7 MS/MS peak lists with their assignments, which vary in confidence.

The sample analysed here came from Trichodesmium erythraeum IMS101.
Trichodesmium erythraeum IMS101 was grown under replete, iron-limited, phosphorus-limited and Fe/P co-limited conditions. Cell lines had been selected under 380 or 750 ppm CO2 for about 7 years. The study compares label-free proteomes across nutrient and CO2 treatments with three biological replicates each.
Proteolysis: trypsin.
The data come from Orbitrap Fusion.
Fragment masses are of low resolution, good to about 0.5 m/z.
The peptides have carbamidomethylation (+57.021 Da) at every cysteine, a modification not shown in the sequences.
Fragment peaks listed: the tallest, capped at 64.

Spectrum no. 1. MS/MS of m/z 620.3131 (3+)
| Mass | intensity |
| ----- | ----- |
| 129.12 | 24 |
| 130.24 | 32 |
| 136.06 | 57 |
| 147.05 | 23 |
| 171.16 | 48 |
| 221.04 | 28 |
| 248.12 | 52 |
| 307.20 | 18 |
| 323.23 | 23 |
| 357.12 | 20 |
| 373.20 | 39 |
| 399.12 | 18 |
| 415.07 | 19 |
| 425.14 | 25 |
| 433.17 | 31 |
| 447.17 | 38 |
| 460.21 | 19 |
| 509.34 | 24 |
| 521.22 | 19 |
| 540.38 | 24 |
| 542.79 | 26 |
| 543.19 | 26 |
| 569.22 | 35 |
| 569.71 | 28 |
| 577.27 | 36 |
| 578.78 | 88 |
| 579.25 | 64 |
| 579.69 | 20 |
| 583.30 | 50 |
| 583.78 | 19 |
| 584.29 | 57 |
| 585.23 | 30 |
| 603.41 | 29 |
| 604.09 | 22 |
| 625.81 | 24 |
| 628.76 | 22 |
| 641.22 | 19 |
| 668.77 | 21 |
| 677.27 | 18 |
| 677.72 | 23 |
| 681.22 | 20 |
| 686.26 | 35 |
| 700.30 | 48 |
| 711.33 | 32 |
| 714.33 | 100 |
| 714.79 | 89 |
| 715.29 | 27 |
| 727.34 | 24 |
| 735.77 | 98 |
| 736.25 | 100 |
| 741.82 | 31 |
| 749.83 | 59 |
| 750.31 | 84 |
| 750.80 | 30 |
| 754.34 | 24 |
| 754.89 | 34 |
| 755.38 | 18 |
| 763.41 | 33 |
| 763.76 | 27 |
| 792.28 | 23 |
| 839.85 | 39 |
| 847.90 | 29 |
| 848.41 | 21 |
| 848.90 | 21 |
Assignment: YGLPFQLLADVDGAITK + a calcium ion in place of two protons (+37.947 Da) (site open) (prob. 90%)
Protein's organism: Trichodesmium erythraeum
Matched peaks: y1-H2O = 129.12 | imm(Y) = 136.06 | y1 = 147.05 | b2 = 221.04 | y2 = 248.12 | y10^2 = 521.22 | y11^2 = 577.27 | b10^2 = 578.78 | b11^2 = 628.76 | y12^2 = 641.22 | b12^2 = 686.26 | b13^2 = 714.33 | b14^2 = 750.31 | y14^2 = 763.41

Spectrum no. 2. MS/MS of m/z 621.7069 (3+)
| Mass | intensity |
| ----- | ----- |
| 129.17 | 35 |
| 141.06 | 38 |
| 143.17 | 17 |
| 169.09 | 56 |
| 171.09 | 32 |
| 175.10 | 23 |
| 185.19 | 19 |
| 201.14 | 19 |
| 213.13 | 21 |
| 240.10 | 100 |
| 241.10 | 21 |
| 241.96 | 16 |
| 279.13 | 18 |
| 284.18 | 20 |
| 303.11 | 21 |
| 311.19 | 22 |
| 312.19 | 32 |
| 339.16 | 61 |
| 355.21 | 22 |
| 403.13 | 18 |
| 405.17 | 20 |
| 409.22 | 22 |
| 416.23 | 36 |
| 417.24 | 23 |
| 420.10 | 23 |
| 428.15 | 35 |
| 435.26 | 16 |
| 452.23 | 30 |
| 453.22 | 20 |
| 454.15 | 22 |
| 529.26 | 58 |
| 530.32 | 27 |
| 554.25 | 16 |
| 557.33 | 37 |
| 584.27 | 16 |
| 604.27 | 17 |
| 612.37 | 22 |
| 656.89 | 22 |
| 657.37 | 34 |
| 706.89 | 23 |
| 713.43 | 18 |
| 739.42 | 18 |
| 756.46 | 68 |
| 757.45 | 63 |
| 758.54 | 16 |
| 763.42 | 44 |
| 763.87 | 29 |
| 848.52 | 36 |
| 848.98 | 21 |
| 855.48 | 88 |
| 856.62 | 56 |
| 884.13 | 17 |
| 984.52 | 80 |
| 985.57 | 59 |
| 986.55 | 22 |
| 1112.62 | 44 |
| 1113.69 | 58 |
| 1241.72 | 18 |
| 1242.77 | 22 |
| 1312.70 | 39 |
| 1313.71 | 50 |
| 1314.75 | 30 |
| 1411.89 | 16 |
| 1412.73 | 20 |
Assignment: PAAVLVAEKEVNIILQR (prob. 99%)
Modifications: none
Explained intensity: 58%
Protein's organism: Trichodesmium erythraeum
Matched peaks: a2 = 141.06 | b2 = 169.09 | y1 = 175.10 | b3 = 240.10 | y2 = 303.11 | a4 = 311.19 | b4 = 339.16 | y3 = 416.23 | y7^2 = 428.15 | b5 = 452.23 | y4 = 529.26 | y4 13C = 530.32 | b11^2 = 554.25 | y9^2 = 557.33 | b7-H2O = 604.27 | y10-H2O^2 = 612.37 | y11^2 = 657.37 | y12^2 = 706.89 | y6-NH3 = 739.42 | y6 = 756.46 | y13^2 = 763.42 | y7 = 855.48 | y7 13C = 856.62 | y8 = 984.52 | y8 13C = 985.57 | y9 = 1112.62 | y10 = 1241.72 | y11 = 1312.70 | y12 = 1411.89

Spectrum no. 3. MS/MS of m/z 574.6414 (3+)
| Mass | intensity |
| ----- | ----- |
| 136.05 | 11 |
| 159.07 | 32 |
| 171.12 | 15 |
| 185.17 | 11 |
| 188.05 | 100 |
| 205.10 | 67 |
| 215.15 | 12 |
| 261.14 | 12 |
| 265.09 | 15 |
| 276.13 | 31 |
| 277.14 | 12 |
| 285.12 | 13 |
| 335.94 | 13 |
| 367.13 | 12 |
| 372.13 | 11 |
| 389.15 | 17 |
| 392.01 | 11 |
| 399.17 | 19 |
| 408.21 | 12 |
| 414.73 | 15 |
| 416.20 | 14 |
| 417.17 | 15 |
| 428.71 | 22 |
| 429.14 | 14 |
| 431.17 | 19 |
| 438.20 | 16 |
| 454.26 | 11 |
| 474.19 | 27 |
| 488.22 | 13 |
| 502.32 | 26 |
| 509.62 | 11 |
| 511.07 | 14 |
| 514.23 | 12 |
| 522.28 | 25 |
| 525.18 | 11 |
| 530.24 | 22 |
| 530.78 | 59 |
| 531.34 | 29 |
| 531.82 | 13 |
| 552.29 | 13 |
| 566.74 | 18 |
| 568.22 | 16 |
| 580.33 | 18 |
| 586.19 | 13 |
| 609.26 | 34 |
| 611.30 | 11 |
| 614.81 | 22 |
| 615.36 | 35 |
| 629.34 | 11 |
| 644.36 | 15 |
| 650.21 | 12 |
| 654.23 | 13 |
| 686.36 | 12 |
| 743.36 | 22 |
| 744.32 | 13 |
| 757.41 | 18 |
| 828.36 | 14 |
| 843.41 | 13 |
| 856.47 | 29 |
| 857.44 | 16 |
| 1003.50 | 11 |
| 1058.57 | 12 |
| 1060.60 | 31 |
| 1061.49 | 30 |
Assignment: LNHHLAGLFGVSSLAW (prob. 99%)
Modifications: none
Explained intensity: 46%
Protein's organism: Trichodesmium erythraeum
Specificity: one end was not made by the enzyme
Matched peaks: imm(W) = 159.07 | y1-NH3 = 188.05 | y1 = 205.10 | y2 = 276.13 | y3 = 389.15 | b8^2 = 428.71 | b4 or b9^2 = 502.32 | b10^2 = 530.78 | b11^2 = 580.33 | b12-H2O^2 = 614.81 | b5 = 615.36 | y6-H2O = 644.36 | b6 = 686.36 | b7 = 743.36 | b7 13C = 744.32 | b8 = 856.47 | b8 13C = 857.44 | b9 = 1003.50 | b10 = 1060.60

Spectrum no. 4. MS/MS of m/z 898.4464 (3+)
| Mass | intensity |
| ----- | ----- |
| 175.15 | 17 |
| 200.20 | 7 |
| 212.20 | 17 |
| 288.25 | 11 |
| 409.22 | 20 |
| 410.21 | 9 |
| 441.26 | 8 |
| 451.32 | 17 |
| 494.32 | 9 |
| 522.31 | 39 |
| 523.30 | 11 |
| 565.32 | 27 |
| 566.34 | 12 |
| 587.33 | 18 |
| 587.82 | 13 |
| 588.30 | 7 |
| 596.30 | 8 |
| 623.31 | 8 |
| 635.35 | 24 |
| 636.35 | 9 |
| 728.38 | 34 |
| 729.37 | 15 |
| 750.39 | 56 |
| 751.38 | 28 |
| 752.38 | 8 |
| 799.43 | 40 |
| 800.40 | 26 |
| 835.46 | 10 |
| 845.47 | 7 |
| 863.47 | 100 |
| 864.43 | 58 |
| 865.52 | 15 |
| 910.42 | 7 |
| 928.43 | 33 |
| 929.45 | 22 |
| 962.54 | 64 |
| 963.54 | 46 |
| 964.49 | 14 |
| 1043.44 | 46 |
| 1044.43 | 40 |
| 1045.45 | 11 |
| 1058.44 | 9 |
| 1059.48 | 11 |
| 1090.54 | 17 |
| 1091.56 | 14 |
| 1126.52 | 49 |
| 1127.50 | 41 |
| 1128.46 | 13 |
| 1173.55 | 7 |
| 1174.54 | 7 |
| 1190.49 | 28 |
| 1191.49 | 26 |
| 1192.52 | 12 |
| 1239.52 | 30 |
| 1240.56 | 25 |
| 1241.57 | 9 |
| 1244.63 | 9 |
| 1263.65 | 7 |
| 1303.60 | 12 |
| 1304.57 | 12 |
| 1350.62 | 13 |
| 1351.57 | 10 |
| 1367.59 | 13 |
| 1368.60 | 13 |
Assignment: N[+0.9840]GVHIIDLVQTAQLM[+15.9949]DEAYNYIR (prob. 95%)
Modifications: deamidation on N1 and oxidation on M15
Explained intensity: 68%
Protein's organism: Trichodesmium erythraeum
Matched peaks: y1 = 175.15 | y2 = 288.25 | b4 = 409.22 | y3 = 451.32 | a5 = 494.32 | b5 = 522.31 | b5 13C = 523.30 | y4 = 565.32 | y4 13C = 566.34 | b11-H2O^2 = 587.33 | b11^2 = 596.30 | b12-NH3^2 or b12-H2O^2 = 623.31 | b6 = 635.35 | b6 13C = 636.35 | y5 = 728.38 | y5 13C = 729.37 | b7 = 750.39 | b7 13C = 751.38 | y6 = 799.43 | y6 13C = 800.40 | b8-H2O = 845.47 | b8 = 863.47 | b8 13C = 864.43 | y7-H2O = 910.42 | y7 = 928.43 | y7 13C = 929.45 | b9 = 962.54 | b9 13C = 963.54 | y8 = 1043.44 | b10 = 1090.54 | b10 13C = 1091.56 | y9 = 1190.49 | y9 13C = 1191.49 | b12-H2O = 1244.63 | y10 = 1303.60 | y10 13C = 1304.57

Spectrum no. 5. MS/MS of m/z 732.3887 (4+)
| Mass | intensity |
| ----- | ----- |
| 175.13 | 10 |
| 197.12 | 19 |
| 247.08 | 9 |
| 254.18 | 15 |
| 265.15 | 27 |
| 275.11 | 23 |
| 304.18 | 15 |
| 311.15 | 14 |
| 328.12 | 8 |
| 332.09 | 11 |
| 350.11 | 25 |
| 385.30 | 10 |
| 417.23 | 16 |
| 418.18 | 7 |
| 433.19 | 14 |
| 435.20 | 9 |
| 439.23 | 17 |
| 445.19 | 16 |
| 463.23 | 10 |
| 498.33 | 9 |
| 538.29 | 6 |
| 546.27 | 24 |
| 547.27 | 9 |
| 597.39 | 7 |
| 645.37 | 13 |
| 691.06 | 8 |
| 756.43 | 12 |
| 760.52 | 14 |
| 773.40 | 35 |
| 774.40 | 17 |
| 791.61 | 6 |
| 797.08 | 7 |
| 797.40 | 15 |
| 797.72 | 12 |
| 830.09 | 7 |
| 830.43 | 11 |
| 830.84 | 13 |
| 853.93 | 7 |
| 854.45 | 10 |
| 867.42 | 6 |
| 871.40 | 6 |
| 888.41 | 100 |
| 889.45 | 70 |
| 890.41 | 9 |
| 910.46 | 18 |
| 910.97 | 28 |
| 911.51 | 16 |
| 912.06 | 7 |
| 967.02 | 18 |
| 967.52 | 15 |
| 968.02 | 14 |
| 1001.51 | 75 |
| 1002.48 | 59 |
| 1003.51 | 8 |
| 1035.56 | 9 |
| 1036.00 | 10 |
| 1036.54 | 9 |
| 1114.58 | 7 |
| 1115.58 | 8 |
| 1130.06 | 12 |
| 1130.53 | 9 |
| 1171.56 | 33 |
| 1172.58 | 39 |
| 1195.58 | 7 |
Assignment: VN[-17.0265]GGQVMSTHIIARPHENLEYVLPIR (prob. 55%); alternatively VNGGQ[-17.0265]VMSTHIIARPHENLEYVLPIR (prob. 10%); alternatively something unlisted (prob. 35%)
The site of the modification is ambiguous.
Matched peaks, taking the likeliest candidate: y1 = 175.13 | b2 = 197.12 | b3 = 254.18 | b4 = 311.15 | y3 = 385.30 | b5 = 439.23 | y4 = 498.33 | b6 = 538.29 | y13^3 = 546.27 | y5 = 597.39 | y16^3 = 645.37 | y17^3 = 691.06 | b8 = 756.43 | y6 = 760.52 | b15^2 = 773.40 | y20^3 = 797.40 | y21^3 = 830.43 | y14^2 = 854.45 | y15^2 = 910.46 | y16^2 = 967.02 | y17^2 = 1036.00 | y19^2 = 1130.06 | y20^2 = 1195.58

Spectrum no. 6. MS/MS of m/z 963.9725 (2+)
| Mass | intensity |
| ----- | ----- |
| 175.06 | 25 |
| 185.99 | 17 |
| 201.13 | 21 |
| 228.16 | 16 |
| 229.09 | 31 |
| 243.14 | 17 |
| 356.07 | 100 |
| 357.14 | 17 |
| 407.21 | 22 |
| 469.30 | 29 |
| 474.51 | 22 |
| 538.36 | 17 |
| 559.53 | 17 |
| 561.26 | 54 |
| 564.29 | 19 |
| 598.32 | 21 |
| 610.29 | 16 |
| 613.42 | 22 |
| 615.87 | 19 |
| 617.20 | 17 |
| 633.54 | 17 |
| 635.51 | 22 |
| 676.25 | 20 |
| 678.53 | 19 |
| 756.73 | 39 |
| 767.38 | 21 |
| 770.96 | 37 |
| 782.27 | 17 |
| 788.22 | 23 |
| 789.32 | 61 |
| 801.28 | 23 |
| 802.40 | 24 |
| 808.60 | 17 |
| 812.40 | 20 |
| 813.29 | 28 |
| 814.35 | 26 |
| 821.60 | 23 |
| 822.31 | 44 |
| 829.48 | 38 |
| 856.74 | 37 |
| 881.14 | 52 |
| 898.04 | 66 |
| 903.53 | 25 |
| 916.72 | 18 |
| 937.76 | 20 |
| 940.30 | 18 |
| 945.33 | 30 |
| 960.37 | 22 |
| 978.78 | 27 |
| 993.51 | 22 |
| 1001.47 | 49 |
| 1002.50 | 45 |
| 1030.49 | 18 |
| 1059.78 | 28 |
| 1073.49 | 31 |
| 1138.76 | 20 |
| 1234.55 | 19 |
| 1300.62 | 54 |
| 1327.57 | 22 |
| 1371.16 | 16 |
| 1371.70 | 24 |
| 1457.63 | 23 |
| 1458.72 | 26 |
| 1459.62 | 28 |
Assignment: AFHISAGQLPDLDSSPDR at M+1 (prob. 90%); alternatively AFHISAGQ[+0.9840]LPDLDSSPDR (prob. 10%)
The 1 Da shift has two readings: isotope or deamidation.
Modifications: none
Explained intensity: 27%
Protein's organism: Trichodesmium erythraeum
Matched peaks, taking the likeliest candidate: y1 = 175.06 | b2-H2O = 201.13 | b3 = 356.07 | b3 13C = 357.14 | b4 = 469.30 | b5-H2O = 538.36 | y5 = 561.26 | b6-NH3 = 610.29 | y6 = 676.25 | y7 = 789.32 | b8 = 812.40 | y9 = 1001.47 | y14 = 1457.63 | y14 13C = 1458.72

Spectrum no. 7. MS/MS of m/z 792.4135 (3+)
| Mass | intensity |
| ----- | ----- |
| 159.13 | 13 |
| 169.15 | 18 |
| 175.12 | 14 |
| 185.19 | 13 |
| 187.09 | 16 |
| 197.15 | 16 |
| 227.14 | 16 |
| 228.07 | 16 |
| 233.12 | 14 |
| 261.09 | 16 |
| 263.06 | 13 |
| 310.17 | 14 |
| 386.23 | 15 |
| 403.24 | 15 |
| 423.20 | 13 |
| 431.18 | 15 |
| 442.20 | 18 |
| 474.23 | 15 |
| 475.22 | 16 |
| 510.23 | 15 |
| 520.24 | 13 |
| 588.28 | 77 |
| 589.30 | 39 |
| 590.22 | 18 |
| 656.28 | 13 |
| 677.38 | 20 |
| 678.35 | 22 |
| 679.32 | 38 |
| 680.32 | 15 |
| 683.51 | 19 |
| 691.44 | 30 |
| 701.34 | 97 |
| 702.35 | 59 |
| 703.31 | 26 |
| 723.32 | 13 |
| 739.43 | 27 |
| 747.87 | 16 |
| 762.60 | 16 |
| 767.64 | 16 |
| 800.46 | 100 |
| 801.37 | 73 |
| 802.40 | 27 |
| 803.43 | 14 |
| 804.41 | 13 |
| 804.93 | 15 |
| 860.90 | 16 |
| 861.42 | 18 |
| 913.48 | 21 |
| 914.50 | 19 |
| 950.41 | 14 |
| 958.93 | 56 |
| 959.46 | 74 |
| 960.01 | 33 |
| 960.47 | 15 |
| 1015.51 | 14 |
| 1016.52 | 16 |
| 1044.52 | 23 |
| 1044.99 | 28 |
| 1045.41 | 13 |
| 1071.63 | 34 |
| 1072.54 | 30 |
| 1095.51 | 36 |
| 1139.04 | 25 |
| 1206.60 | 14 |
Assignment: VSTGNPVIINGTEGTIVLNANNR plus a sodium ion in place of a proton (+21.982 Da), site not determined (prob. 90%)
Protein's organism: Trichodesmium erythraeum
Matched peaks: a2 = 159.13 | b2-H2O = 169.15 | y1 = 175.12 | b2 = 187.09 | y3 = 403.24 | a5 = 431.18 | b5-NH3 = 442.20 | y4 = 474.23 | y5 = 588.28 | y5 13C = 589.30 | y6 = 701.34 | y14^2 = 747.87 | y7 = 800.46 | y16^2 = 861.42 | y8 = 913.48 | y18^2 = 959.46 | y19^2 = 1016.52 | y20^2 = 1044.99 | y10 = 1071.63 | y21^2 = 1095.51 | y22^2 = 1139.04